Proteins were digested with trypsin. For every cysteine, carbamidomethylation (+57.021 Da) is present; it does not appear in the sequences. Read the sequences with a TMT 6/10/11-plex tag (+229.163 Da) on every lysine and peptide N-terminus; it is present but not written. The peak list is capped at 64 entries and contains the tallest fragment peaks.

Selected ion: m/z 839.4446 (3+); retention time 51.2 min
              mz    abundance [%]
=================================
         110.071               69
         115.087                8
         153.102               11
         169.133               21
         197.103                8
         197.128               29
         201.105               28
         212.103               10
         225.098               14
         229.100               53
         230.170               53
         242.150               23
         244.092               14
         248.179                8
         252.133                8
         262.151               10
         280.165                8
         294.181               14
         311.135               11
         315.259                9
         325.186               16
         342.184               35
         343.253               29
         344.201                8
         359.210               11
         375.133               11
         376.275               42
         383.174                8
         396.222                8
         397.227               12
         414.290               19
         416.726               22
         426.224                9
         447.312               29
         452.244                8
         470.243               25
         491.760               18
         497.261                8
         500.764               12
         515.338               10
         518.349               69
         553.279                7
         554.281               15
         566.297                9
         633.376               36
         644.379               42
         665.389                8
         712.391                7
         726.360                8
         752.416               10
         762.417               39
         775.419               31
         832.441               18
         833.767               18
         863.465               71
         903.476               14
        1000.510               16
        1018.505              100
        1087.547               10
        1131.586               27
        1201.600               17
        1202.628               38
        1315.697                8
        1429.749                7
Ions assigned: y1 at 376.275; y2 at 447.312; y3 at 518.349; y4 at 633.376; y5 at 762.417; y6 at 863.465; y7(2+) at 500.764; y8 at 1087.547; y9 at 1201.600; b1 at 343.253; b2 at 414.290; b3 at 515.338; b4 at 644.379; b5 at 775.419; b6 at 832.441; b7 at 903.476; b8 at 1018.505; b9 at 1131.586; b10 at 1202.628; b11 at 1315.697; b12 at 1429.749; y7-18(2+) at 491.760; a1 at 315.259; p-17(3+) at 833.767; internal-SH-28 at 197.103; internal-SH at 225.098; internal-GAD at 244.092; internal-MGAD at 375.133; Imm-H at 110.071; tag ion at 230.170
Proposed peptide: LATEMGADLAINSHTEDAAK (confidence 0.99)
Modified residues: only the fixed ones
Molecular formula: C101[13C]8H180N26[15N]2O37S
Calculated monoisotopic mass: 2515.2994 Da
Mass error: +5.0 ppm
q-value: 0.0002
Residues whose order the peaks leave open: none